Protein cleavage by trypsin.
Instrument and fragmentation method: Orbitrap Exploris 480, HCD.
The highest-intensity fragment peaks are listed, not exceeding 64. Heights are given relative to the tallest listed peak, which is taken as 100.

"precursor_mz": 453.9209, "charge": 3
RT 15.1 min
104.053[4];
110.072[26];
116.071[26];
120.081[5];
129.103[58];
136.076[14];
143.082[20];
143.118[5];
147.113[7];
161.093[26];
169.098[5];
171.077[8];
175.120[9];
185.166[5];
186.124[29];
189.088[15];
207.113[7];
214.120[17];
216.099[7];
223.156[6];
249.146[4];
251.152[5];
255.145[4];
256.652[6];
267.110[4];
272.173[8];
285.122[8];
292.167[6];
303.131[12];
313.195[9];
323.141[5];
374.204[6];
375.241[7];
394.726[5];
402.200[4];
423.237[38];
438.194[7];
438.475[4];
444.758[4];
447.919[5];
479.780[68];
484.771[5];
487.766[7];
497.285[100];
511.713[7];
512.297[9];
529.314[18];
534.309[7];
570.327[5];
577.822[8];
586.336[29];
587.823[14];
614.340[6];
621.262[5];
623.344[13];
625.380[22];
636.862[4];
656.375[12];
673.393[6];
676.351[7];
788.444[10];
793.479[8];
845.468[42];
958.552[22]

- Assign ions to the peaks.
  175.120 -> y1 | 272.173 -> y2 | 497.285 -> y4 | 249.146 -> y4^2+ | 625.380 -> y5 | 313.195 -> y5^2+ | 788.444 -> y6 | 394.726 -> y6^2+ | 845.468 -> y7 | 423.237 -> y7^2+ | 958.552 -> y8 | 479.780 -> y8^2+ | 529.314 -> y9^2+ | 586.336 -> y10^2+ | 636.862 -> y11^2+ | 189.088 -> b2 | 303.131 -> b3 | 402.200 -> b4 | 255.145 -> y2-NH3 | 577.822 -> y10-NH3^2+ | 171.077 -> b2-H2O | 285.122 -> b3-H2O | 161.093 -> a2 | 374.204 -> a4 | 447.919 -> prec-H2O^3+ | 186.124 -> int NV-CO | 214.120 -> int NV | 216.099 -> int TN | 292.167 -> int YK | 136.076 -> immonium Y

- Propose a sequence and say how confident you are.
  STNVLGYKPQPR
Estimated probability: 99%

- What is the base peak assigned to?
  The peak at m/z 497.285 comes from y4, that is, the last 4 residues (PQPR), charge 1+.